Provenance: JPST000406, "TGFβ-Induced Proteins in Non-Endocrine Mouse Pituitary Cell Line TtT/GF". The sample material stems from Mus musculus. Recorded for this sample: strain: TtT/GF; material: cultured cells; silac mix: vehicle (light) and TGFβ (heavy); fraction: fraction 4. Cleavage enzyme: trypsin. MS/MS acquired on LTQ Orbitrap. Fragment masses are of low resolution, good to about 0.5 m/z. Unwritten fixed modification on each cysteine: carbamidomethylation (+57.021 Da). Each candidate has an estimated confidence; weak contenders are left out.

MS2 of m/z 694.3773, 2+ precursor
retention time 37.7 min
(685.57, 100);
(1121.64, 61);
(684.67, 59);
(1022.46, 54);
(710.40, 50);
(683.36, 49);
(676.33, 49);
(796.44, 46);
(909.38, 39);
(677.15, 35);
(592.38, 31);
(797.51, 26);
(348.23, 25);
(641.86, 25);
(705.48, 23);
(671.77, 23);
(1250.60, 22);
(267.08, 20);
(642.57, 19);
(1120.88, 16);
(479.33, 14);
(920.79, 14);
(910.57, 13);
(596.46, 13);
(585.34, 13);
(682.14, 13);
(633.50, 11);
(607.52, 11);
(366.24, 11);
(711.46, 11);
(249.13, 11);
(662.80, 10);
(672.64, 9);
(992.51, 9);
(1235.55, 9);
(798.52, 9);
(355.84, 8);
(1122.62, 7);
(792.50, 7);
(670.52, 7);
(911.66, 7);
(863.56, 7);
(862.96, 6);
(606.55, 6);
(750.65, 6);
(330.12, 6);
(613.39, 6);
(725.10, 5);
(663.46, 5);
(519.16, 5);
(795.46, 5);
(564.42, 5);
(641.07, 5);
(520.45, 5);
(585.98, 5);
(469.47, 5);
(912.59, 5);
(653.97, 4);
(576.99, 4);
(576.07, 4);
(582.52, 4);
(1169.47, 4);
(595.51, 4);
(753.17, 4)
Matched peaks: 249.13 is b2-H2O | 267.08 is b2 | 348.23 is b3-H2O | 366.24 is b3 | 479.33 is b4 | 564.42 is a5 | 592.38 is b5 | 596.46 is y5 | 683.36 is y6 | 685.57 is p-H2O++ | 705.48 is b6 | 792.50 is b7 | 796.44 is y7 | 797.51 is y7 isotope | 863.56 is b8 | 909.38 is y8 | 910.57 is y8 isotope | 992.51 is b9 | 1022.46 is y9 | 1121.64 is y10 | 1122.62 is y10 isotope | 1235.55 is b11 | 1250.60 is y11
Assignment: HEVLLISAEQDK[+6.0201] (very high)
Mods: a heavy SILAC label on K12; Bonds covered: 10 of 11; Protein: Vigilin (Hdlbp, Q8VDJ3); Position in protein: 210-221; Taxon: Mus musculus; Neutral mass: 1386.740 Da